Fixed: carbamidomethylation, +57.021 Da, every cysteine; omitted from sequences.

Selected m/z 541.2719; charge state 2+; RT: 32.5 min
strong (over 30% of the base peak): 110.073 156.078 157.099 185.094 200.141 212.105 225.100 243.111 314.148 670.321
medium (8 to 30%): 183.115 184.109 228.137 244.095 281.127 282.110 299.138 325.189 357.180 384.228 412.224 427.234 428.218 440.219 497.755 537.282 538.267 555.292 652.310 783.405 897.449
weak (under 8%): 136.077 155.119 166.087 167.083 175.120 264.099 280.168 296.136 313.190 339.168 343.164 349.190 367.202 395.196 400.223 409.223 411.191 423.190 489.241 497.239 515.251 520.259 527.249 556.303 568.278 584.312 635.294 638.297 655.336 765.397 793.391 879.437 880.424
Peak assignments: 156.078 -> y1 | 243.111 -> y2 | 314.148 -> y3 | 427.234 -> y4 | 555.292 -> y5 | 670.321 -> y6 | 783.405 -> y7 | 897.449 -> y8 | 497.755 -> y9^2 | 185.094 -> b2 | 299.138 -> b3 | 412.224 -> b4 | 527.249 -> b5 | 225.100 -> y2-H2O | 296.136 -> y3-H2O | 409.223 -> y4-H2O | 537.282 -> y5-H2O | 538.267 -> y5-NH3 | 652.310 -> y6-H2O | 765.397 -> y7-H2O | 879.437 -> y8-H2O | 880.424 -> y8-NH3 | 440.219 -> y8-H2O^2 | 489.241 -> y9-NH3^2 | 167.083 -> b2-H2O | 281.127 -> b3-H2O | 282.110 -> b3-NH3 | 395.196 -> b4-NH3 | 157.099 -> a2 | 384.228 -> a4 | 184.109 -> int(PN-CO) | 200.141 -> int(NI-CO) | 212.105 -> int(PN) | 228.137 -> int(NI) | 244.095 -> int(DQ) | 313.190 -> int(QLA) | 325.189 -> int(PNI) | 343.164 -> int(NID) | 357.180 -> int(IDQ) | 400.223 -> int(QLAS) | 428.218 -> int(DQLA) | 568.278 -> int(PNIDQ) | 110.073 -> immonium H
Top candidate: SPNIDQLASH (prob. 99%)
PTMs: none; Molecular formula: C45H72N14O17; Theoretical neutral mass: 1080.5200 Da; Precursor mass error: +8.6 ppm; Share of listed intensity explained: 90%; Bonds covered: 9 of 9; Protein: Iduronate 2-sulfatase (IDS, P22304); Position in protein: 61-70; Order taken from the database: none

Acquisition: The sample under study is from Homo sapiens. The technique used to fragment the peptides was HCD.